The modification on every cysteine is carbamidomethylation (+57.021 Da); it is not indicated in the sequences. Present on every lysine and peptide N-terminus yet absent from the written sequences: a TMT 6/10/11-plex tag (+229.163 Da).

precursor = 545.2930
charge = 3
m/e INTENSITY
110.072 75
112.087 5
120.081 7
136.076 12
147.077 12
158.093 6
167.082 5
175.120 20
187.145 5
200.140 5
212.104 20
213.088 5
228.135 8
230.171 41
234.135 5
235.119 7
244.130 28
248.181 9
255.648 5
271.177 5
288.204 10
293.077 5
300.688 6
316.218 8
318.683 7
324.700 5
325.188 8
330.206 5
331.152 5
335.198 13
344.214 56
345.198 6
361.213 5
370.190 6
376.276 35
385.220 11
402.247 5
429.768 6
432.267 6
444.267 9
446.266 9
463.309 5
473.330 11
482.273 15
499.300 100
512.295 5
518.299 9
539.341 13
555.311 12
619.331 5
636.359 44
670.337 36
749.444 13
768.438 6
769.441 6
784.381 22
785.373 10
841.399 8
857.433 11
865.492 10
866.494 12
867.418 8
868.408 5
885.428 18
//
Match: NPNN(+0.98)NTIHPNLR
ID confidence: probable
Formula: C66[13C]4H113N22[15N]O22; Backbone bonds with an ion: 10 of 11; Protein: Aminopeptidase N (Anpep, P97449); Residues: 781-792; Species: Mus musculus; Precursor neutral mass: 1632.857 Da; Order taken from the database: P2-N3
Ions assigned: 110.07 is imm. H | 112.09 is imm. R-NH3 | 158.09 is y1-NH3 | 175.12 is y1 | 200.14 is internal NL-CO | 212.10 is internal PN | 228.14 is internal NL | 230.17 is intact tag | 235.12 is internal HP | 271.18 is y2-NH3 | 288.20 is y2 | 316.22 is a1 | 318.68 is y5^2+ | 325.19 is internal PNL | 344.21 is b1 | 385.22 is y3-NH3 | 402.25 is y3 | 482.27 is y4-NH3 | 499.30 is y4 | 555.31 is b3 | 619.33 is y5-NH3 | 636.36 is y5 | 670.34 is b4 | 749.44 is y6 | 784.38 is b5 | 785.37 is b5 isotope | 857.43 is a6 | 867.42 is b6-H2O | 868.41 is b6-NH3 | 885.43 is b6

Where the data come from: Sample: Mus musculus. Conditions of this sample: strain: C57BL/6J; material: pancreatic islets.